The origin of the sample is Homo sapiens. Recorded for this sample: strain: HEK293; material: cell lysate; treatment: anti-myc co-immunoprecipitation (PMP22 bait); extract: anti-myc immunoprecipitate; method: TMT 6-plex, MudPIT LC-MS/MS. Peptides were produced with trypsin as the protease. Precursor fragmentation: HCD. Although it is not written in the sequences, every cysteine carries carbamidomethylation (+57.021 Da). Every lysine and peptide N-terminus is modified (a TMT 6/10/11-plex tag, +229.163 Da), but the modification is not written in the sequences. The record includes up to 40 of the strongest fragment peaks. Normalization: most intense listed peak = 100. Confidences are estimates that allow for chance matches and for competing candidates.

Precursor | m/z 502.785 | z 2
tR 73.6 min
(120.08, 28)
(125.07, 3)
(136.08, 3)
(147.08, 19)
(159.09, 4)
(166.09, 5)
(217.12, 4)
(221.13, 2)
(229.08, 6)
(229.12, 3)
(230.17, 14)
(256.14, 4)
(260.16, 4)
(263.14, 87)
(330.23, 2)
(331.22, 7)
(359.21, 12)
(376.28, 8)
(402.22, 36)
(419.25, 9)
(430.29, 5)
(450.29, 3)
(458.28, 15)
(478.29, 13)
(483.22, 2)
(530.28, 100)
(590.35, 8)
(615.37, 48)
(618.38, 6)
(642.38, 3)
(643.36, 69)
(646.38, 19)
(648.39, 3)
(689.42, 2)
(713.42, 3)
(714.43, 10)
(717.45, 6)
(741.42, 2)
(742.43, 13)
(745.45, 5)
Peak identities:
166.09: y1
263.14: y2
402.22: b2
530.28: b3
643.36: b4
742.43: b5
615.37: a4
714.43: a5
120.08: imm F
230.17: intact tag
Candidate: GDQLVPF, probability 0.95
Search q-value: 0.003
Species: Homo sapiens
Observed mass: 1003.555 Da
Peptide ends: one end was not made by the enzyme
Stretches of unproven order: G1-D2